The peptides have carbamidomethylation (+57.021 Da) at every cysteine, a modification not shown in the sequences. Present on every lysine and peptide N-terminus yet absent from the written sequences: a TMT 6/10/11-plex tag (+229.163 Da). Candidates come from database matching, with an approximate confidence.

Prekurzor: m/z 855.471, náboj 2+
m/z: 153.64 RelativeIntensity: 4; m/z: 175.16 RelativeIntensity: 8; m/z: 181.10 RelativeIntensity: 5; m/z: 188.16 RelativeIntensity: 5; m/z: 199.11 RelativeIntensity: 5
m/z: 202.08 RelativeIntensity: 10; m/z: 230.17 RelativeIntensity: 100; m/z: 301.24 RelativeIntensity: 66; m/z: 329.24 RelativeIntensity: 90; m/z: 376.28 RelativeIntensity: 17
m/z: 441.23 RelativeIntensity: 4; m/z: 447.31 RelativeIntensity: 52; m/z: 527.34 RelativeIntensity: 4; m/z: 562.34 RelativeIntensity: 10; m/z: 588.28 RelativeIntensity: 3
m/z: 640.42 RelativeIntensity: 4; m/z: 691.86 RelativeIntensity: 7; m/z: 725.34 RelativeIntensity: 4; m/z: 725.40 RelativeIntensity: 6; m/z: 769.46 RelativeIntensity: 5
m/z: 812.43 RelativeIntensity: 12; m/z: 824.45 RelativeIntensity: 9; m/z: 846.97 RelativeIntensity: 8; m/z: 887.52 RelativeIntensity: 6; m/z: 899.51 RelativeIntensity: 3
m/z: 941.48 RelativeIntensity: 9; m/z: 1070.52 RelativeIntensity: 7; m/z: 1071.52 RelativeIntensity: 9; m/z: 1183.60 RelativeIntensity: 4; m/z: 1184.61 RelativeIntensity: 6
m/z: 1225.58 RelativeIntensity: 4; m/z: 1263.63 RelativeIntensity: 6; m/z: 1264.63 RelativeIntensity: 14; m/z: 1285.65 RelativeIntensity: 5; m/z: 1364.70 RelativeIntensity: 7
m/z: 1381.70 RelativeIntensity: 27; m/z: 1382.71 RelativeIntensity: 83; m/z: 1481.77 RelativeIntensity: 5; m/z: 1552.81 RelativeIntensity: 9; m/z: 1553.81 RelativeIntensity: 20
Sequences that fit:
#1 VPTLEESYDAK 99%
Modifications: only the fixed ones
Theoretical neutral mass: 1708.9289 Da
Intensity explained: 65%
Bond coverage: 9 of 10
Precursor neutral mass: 1708.927 Da
Order not fixed by the main ion series: P2-T3
Fragment assignments:
  181.10 int(PT-H2O)
  199.11 int(PT)
  230.17 cleaved tag
  301.24 a1
  329.24 b1
  376.28 y1
  441.23 int(PTLE)
  447.31 y2
  527.34 b3
  562.34 y3
  640.42 b4
  725.40 y4
  769.46 b5
  812.43 y5
  941.48 y6
  1070.52 y7
  1183.60 y8
  1263.63 b9
  1381.70 y10

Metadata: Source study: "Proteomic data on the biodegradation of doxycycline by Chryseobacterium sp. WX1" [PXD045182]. Sample origin: Chryseobacterium sp. P567. Sample details: strain: WX1; material: cells; time: 24 h; medium: doxycycline degradation medium. Enzymatic digestion was performed using trypsin. Instrument: Orbitrap Exploris 480 (fragmentation by HCD).